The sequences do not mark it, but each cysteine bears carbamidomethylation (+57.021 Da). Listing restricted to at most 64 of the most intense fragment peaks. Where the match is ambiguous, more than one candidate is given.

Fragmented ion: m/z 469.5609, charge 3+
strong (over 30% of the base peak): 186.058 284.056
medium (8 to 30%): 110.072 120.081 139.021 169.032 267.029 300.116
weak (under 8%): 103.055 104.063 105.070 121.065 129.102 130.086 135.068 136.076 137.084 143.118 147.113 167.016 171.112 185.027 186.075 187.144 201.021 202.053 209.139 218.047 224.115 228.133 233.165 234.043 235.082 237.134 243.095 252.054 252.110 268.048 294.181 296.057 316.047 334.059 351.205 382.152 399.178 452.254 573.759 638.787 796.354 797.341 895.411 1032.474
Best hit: LFNHVNDDTGFK
ID confidence: 0.99
PTMs: none
Formula: C63H91N17O20
Calculated mass: 1405.6626 Da
Intensity explained: 20%
Cleavages seen: 8 of 11
Protein: Annexin (anxa1c, Q804H0)
Position in protein: 7-18
Measured neutral mass: 1405.661 Da
Fragment matches:
147.113 y1
294.181 y2
351.205 y3
452.254 y4
796.354 y7
895.411 y8
1032.474 y9
573.759 y10 2+
129.102 y1-H2O
130.086 y1-NH3
638.787 y11-NH3 2+
233.165 a2
110.072 immonium H
120.081 immonium F

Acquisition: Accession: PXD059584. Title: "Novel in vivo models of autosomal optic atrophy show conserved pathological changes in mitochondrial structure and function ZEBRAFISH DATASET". Sample organism: Danio rerio. Proteins were proteolysed with trypsin. Analysis was carried out on Q Exactive. Peaks come from MaxQuant's processed lists, in which most multiply charged fragments are given as 1+.